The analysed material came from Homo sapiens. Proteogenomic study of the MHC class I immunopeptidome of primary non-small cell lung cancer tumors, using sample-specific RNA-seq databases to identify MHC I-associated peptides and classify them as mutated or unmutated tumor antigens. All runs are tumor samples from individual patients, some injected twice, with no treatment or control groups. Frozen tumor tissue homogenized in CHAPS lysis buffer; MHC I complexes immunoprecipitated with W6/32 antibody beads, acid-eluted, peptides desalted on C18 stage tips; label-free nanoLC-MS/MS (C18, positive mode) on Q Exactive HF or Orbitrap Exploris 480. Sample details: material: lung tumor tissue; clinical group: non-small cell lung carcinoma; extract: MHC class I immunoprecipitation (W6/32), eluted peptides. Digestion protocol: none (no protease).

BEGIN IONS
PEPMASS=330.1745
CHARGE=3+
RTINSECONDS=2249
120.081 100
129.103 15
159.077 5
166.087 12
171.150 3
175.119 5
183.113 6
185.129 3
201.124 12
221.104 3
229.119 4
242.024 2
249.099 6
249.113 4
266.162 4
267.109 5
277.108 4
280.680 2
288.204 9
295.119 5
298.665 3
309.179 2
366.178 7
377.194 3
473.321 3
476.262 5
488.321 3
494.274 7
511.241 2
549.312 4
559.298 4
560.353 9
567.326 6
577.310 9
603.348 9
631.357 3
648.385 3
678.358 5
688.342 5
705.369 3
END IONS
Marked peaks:
ion	m/z
y1	166.087
b2	229.119
b3	366.178
b4	494.274
b4-H2O	476.262
b6-NH3	705.369
a2	201.124
internal EH-H2O	249.099
internal HK	266.162
internal EH	267.109
F immonium	120.081
ID: VEHKVETF
Certainty: fairly confident, 85%
PTMs: none | Share of listed intensity explained: 54% | Neutral mass: 987.502 Da